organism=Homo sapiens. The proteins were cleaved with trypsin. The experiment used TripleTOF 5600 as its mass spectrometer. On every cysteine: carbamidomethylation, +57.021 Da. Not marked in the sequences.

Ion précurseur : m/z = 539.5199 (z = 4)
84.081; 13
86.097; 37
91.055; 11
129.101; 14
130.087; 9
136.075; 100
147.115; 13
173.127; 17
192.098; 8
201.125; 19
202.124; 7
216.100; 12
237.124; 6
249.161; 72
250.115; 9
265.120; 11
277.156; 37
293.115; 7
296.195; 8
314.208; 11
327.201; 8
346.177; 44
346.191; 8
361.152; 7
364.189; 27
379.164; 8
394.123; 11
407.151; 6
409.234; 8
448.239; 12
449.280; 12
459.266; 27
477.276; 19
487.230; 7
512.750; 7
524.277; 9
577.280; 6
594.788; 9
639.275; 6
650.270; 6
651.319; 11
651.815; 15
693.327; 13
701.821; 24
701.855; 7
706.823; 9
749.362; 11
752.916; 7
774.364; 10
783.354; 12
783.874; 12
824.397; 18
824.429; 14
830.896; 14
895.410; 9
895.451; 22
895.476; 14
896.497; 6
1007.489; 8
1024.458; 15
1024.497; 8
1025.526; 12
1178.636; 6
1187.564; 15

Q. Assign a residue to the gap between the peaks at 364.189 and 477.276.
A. The spacing of 113.087 matches leucine or isoleucine (L/I), whose residue mass is 113.084.

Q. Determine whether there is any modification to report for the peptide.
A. No.

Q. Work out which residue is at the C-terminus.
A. Lysine, written K.

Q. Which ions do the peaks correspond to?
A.
m/z 147.115: y1 +K
m/z 524.277: y4 +DYV
m/z 824.429: y7 +GKD
m/z 895.451: y8 +A
m/z 1024.497: y9 +E
m/z 512.750: y9++
m/z 1187.564: y10 +Y
m/z 701.821: y12++ +TN
m/z 783.354: y13++ +Y
m/z 277.156: b2 +YI
m/z 364.189: b3 +S
m/z 477.276: b4 +L
m/z 130.087: y1-NH3
m/z 693.327: y12-NH3++
m/z 774.364: y13-H2O++
m/z 830.896: y14-H2O++
m/z 346.177: b3-H2O
m/z 459.266: b4-H2O
m/z 249.161: a2
m/z 449.280: a4
m/z 173.127: int(IS-CO)
m/z 201.125: int(IS)
m/z 216.100: int(TN)
m/z 237.124: int(YT-CO)
m/z 265.120: int(YT)
m/z 293.115: int(YE)
m/z 314.208: int(ISL)
m/z 361.152: int(YTN-H2O)
m/z 379.164: int(YTN)
m/z 394.123: int(DDY)
m/z 84.081: immonium K-NH3
m/z 86.097: immonium L/I
m/z 136.075: immonium Y

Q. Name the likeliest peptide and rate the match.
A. YISLIYTNYEAGKDDYVK [99%]